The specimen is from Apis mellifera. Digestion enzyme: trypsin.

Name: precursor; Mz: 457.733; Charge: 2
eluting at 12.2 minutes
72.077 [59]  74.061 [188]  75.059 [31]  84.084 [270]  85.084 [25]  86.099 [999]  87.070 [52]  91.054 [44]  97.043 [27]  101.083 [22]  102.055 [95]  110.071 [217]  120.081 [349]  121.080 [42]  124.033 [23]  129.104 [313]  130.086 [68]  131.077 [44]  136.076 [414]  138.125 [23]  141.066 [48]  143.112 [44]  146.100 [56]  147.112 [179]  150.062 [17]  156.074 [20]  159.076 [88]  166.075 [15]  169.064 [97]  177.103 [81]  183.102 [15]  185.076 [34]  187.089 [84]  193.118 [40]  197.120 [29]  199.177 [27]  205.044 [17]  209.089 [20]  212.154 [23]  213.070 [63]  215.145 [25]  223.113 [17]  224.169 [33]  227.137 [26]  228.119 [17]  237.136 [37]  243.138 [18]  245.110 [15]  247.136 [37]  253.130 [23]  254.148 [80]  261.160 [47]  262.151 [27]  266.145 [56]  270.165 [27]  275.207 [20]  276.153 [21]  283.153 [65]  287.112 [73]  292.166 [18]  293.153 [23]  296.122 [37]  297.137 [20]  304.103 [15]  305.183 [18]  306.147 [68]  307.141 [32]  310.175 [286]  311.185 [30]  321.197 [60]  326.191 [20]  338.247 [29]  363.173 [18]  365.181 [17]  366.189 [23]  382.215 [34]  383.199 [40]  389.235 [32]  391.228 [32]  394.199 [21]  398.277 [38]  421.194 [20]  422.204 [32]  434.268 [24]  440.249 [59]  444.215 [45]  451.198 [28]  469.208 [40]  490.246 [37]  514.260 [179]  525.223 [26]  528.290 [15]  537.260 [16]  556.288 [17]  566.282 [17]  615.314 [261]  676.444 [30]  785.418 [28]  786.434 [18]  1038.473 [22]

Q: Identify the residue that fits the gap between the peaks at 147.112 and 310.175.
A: The two peaks differ by 163.063; this matches tyrosine (Y), residue mass 163.063.

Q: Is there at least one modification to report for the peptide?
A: No, nothing to report.

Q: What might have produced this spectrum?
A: EGITGFYK
Reliability: secure

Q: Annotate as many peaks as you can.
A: immonium T = 74.061; immonium L/I = 86.099; a1 = 102.055; immonium F = 120.081; y1-H2O = 129.104; y1-NH3 = 130.086; immonium Y = 136.076; y1 = 147.112; a2 = 159.076; b2-H2O = 169.064; y2-H2O = 292.166; y2-NH3 = 293.153; TGF internal = 306.147; y2 = 310.175; TGFY internal = 469.208; y4 = 514.260; y5 = 615.314; y7 = 785.418; y7+i = 786.434

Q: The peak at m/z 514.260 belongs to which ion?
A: Assignment for m/z 514.260: y4, i.e. the last 4 residues (GFYK), charge 1+.